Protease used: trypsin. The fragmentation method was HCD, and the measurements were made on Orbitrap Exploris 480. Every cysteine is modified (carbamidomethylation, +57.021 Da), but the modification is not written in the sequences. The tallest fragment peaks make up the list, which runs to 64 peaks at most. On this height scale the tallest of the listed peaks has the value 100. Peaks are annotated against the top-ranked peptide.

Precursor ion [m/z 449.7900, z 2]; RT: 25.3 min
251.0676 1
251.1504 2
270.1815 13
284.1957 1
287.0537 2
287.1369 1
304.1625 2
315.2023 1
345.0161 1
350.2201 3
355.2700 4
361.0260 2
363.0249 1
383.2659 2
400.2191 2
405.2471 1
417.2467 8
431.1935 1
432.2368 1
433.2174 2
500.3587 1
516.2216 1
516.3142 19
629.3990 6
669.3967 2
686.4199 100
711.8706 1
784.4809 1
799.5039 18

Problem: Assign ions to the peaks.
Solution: 304.1625 y2 +ER, 417.2467 y3 +L, 516.3142 y4 +V, 629.3990 y5 +L, 315.2023 y5^2, 686.4199 y6 +G, 799.5039 y7 +L, 270.1815 b3 +VLG, 383.2659 b4 +L, 287.1369 y2-NH3, 400.2191 y3-NH3, 669.3967 y6-NH3, 355.2700 a4, 284.1957 internal LGL

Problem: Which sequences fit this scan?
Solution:
1. VLGLVLER, 99%

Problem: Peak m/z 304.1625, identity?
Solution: At m/z 304.1625 the ion is y2, which denotes the last 2 residues (ER), charge 1+.

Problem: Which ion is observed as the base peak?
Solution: mz=686.4199; ion=y6; description=the last 6 residues (GLVLER), charge 1+